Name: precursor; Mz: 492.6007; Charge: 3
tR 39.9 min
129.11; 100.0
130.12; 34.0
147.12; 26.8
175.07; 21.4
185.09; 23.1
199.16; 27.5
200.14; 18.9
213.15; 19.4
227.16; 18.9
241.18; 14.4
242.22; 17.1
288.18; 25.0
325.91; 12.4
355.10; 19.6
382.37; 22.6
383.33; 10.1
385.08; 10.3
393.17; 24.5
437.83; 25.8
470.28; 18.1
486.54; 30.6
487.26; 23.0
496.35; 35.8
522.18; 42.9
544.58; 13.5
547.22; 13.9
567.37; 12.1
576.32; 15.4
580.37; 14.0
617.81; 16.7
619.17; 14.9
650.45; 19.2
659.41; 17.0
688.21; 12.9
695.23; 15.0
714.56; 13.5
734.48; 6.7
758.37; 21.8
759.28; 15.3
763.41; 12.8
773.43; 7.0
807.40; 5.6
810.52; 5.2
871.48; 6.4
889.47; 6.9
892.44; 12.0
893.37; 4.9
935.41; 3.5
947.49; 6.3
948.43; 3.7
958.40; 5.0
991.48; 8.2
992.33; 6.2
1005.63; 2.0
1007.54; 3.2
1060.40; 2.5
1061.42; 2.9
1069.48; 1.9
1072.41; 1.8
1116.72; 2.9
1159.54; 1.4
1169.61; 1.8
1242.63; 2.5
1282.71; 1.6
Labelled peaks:
* 175.07 = y1
* 241.18 = b2-NH3
* 325.91 = y5++
* 355.10 = b3-NH3
* 382.37 = y6++
* 393.17 = y3
* 437.83 = y7-H2O++
* 486.54 = precursor-H2O+++
* 496.35 = y8++
* 522.18 = y4
* 567.37 = b5-NH3
* 650.45 = y5
* 695.23 = b6-H2O
* 763.41 = y6
* 892.44 = y7
* 893.37 = y7 isotope
* 991.48 = y8
* 992.33 = y8 isotope
Peptide: QENIVELKEAFR, 0.99
Modified residues: none | Formula: C65H106N18O21 | Theoretical neutral mass: 1474.7780 Da | Intensity explained: 35% | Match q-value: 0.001 | Protein: Cyclin-dependent kinase-like 5 (Cdkl5, Q3UTQ8) | Organism: Mus musculus | Observed mass: 1474.780 Da

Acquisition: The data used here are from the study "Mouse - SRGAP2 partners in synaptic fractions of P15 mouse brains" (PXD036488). Species of origin: Mus musculus. Sample details: strain: Swiss; material: brain synaptic membrane fraction; time: postnatal day 15; extract: co-immunoprecipitation, on-bead tryptic digest. The proteins had been digested by trypsin. MS/MS on Orbitrap Fusion, fragmentation by HCD. Low-resolution MS/MS; allow 0.5 m/z on fragment masses.